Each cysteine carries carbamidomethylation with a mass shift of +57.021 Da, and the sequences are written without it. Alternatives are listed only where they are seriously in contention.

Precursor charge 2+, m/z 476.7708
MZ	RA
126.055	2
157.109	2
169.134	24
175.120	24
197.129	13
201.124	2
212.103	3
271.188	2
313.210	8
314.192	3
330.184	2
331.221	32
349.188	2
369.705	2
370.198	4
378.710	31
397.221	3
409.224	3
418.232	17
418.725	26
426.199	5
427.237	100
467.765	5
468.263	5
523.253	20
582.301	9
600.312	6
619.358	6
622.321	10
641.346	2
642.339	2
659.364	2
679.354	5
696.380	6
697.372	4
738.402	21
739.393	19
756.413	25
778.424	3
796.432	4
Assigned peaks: 157.109 = y1-H2O | 169.134 = a2 | 175.120 = y1 | 197.129 = b2 | 212.103 = PN internal | 313.210 = y2-H2O | 314.192 = y2-NH3 | 330.184 = y5(2+) | 331.221 = y2 | 369.705 = y6-H2O(2+) | 370.198 = y6-NH3(2+) | 378.710 = y6(2+) | 418.232 = y7-H2O(2+) | 418.725 = y7-NH3(2+) | 426.199 = PNVD internal | 427.237 = y7(2+) | 467.765 = parent-H2O(2+) | 468.263 = parent-NH3(2+) | 523.253 = PPNVD internal | 582.301 = PNVDR internal | 622.321 = b6 | 641.346 = y5-H2O | 642.339 = y5-NH3 | 659.364 = y5 | 679.354 = PPNVDR internal | 738.402 = y6-H2O | 739.393 = y6-NH3 | 756.413 = y6 | 778.424 = b7
Sequences that fit:
- VPPNVDRR 98%
Calculated monoisotopic mass: 951.5250 Da | Precursor mass error: +2.1 ppm | Intensity explained: 91% | Bonds covered: 5 of 7 | Neutral mass: 951.527 Da | Residues whose order the peaks leave open: N4-D6

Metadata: Sample species: Homo sapiens. The spectra were recorded with HCD fragmentation.